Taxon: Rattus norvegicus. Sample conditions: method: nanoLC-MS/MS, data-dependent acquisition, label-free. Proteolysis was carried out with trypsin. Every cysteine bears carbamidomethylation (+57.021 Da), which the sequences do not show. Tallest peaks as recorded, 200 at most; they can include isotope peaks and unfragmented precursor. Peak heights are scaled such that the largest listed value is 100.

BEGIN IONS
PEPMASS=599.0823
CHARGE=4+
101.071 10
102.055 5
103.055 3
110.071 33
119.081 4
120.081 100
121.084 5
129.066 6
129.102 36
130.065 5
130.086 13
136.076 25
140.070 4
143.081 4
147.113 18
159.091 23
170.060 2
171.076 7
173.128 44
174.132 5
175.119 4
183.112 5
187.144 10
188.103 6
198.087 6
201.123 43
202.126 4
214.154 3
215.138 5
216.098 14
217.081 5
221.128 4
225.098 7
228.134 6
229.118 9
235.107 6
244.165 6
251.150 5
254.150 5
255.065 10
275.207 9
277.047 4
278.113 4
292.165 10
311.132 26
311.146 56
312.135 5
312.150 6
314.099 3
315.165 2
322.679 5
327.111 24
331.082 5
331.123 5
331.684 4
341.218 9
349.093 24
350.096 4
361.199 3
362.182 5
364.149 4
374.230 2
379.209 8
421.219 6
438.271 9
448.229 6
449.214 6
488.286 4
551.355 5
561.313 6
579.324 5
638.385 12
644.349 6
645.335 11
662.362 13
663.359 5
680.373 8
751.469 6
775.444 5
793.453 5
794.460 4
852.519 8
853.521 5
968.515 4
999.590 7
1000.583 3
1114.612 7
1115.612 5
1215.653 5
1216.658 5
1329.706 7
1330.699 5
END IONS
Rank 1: QLHSLTLASINTDFTLSLYKK 0.99
Mods: none; Chemical formula: C109H177N27O33; Theoretical neutral mass: 2392.3002 Da; Share of listed intensity explained: 65%; Bonds covered: 15 of 20; Neutral mass: 2392.300 Da; Stretches of unproven order: Q1-H3, S4-L5, A8-I10
Peaks accounted for: 101.07 a1 | 110.07 imm(H) | 120.08 imm(F) | 121.08 imm(F) iso1 | 129.10 y1-H2O | 130.09 y1-NH3 | 136.08 imm(Y) | 147.11 y1 | 173.13 internal SL-CO | 174.13 internal SL-CO iso1 | 183.11 internal SL-H2O | 187.14 internal LT-CO | 188.10 internal NT-CO | 198.09 internal NT-H2O | 201.12 internal SL | 202.13 internal SL iso1 | 214.15 a2 | 215.14 internal LT | 216.10 internal NT | 217.08 internal TD | 225.10 internal HS | 228.13 internal IN | 251.15 internal LH | 275.21 y2 | 292.17 internal YK | 315.17 internal SIN | 331.12 internal NTD | 331.68 b6-H2O²⁺ | 361.20 b3-H2O | 362.18 b3-NH3 | 364.15 internal TDF | 379.21 b3 | 438.27 y3 | 448.23 b4-H2O | 449.21 b4-NH3 | 551.36 y4 | 561.31 b5-H2O | 579.32 b5 | 638.39 y5 | 662.36 b6-H2O | 680.37 b6 | 751.47 y6 | 775.44 b7-H2O | 793.45 b7 | 794.46 b7 iso1 | 852.52 y7 | 853.52 y7 iso1 | 999.59 y8 | 1114.61 y9 | 1115.61 y9 iso1 | 1215.65 y10 | 1216.66 y10 iso1 | 1329.71 y11 | 1330.70 y11 iso1